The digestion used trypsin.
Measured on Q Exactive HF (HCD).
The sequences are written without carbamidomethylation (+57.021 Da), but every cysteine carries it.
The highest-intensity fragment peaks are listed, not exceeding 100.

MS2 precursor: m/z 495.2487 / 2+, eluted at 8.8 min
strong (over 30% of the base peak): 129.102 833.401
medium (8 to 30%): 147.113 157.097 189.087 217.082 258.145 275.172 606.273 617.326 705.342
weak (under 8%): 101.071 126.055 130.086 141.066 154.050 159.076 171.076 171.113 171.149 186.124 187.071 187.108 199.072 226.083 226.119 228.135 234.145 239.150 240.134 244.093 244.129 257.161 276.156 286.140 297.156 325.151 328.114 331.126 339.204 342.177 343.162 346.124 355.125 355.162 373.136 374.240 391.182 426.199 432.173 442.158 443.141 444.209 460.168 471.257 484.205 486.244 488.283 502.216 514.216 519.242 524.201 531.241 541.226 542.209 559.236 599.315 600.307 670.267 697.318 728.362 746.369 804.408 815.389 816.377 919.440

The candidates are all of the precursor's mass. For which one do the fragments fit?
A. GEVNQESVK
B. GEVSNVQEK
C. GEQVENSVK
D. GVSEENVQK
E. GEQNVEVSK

D fits best. Matches among the b and y ions: 3 for A, 5 for B, 2 for C, 10 for D and 3 for E.

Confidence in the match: 0.99
Ions assigned:
immonium Q: 101.071
a2: 129.102
y1-NH3: 130.086
y1: 147.113
b2: 157.097
internal-VS: 187.108
internal-SE-CO: 189.087
internal-SE-H2O: 199.072
internal-SE: 217.082
internal-EN-H2O: 226.083
b3-H2O: 226.119
internal-VQ: 228.135
internal-EN: 244.093
b3: 244.129
y2-H2O: 257.161
y2-NH3: 258.145
y2: 275.172
internal-ENV-H2O: 325.151
internal-SEE-H2O: 328.114
internal-NVQ: 342.177
internal-ENV: 343.162
internal-SEE: 346.124
internal-EEN-H2O: 355.125
b4-H2O: 355.162
internal-EEN: 373.136
y3: 374.240
internal-SEEN: 460.168
y4-NH3: 471.257
b5-H2O: 484.205
parent-H2O++: 486.244
y4: 488.283
b5: 502.216
y5-H2O: 599.315
y5: 617.326
b7-H2O: 697.318
y6-H2O: 728.362
y6: 746.369
y7-H2O: 815.389
y7-NH3: 816.377
y7: 833.401